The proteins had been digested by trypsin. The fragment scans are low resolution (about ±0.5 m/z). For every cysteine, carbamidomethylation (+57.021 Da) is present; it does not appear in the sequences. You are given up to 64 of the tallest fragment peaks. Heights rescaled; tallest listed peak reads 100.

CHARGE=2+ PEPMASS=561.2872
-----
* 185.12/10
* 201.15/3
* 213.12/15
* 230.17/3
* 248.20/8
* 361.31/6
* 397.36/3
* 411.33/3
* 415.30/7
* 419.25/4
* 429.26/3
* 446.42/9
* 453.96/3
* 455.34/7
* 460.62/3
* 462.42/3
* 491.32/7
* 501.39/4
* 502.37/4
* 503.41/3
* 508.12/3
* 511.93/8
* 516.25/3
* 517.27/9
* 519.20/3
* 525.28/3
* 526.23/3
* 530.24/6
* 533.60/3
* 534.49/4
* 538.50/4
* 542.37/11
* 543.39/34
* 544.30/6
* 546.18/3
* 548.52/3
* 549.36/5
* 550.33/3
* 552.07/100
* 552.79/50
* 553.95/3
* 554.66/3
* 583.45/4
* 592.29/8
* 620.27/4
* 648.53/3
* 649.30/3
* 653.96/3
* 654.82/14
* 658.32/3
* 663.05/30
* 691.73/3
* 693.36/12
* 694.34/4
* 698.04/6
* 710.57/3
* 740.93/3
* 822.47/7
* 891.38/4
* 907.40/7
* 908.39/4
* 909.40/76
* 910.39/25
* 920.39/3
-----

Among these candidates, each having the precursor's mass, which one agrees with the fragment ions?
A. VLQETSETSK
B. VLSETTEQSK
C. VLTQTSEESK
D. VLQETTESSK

Option B, VLSETTEQSK. In terms of matched b and y ions, the counts are 5 for A, 11 for B, 5 for C and 4 for D.

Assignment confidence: secure
Identified fragments: a2 = 185.12; b2 = 213.12; b4 = 429.26; y8-H2O^2 = 446.42; y4 = 491.32; b5 = 530.24; prec-H2O^2 = 552.07; y5 = 592.29; y6 = 693.36; y6 13C = 694.34; y7 = 822.47; y8-H2O = 891.38; y8 = 909.40; y8 13C = 910.39